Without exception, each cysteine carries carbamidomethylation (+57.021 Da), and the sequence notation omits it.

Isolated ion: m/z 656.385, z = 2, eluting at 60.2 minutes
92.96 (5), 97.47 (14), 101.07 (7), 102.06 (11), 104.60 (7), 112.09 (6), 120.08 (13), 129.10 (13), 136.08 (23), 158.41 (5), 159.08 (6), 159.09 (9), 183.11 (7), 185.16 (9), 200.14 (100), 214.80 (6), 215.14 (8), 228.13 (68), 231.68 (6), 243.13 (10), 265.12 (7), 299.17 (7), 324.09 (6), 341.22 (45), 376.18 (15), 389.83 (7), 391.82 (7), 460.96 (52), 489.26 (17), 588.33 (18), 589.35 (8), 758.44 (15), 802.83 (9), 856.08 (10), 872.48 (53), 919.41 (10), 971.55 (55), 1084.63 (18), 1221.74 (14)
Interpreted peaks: {"129.10": "y1-H2O", "200.14": "a2", "228.13": "b2", "341.22": "b3", "376.18": "y3", "489.26": "y4", "588.33": "y5", "758.44": "y7", "872.48": "y8", "971.55": "y9", "1084.63": "y10"}
Sequence: NLIVNGIVLNDK - confident
Elemental formula: C58H102N16O18; Calculated mass: 1310.7558 Da; Matched intensity: 59%; Observed mass: 1310.755 Da; Order not fixed by the main ion series: N1-L2, G6-I7, N10-K12

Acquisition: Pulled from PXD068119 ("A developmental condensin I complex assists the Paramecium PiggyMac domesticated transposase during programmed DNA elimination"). Species: Paramecium tetraurelia. The study asks how the Paramecium PiggyMac (Pgm) domesticated transposase and its PgmL partners are targeted during programmed DNA elimination. Proximity labelling proteomes of Pgm and PgmL4a revealed condensin I subunits, and immunoprecipitations of a developmental condensin tested its physical links to the cleavage machinery. The proteins had been digested by trypsin. The mass spectrometer used for acquisition was timsTOF Pro 2.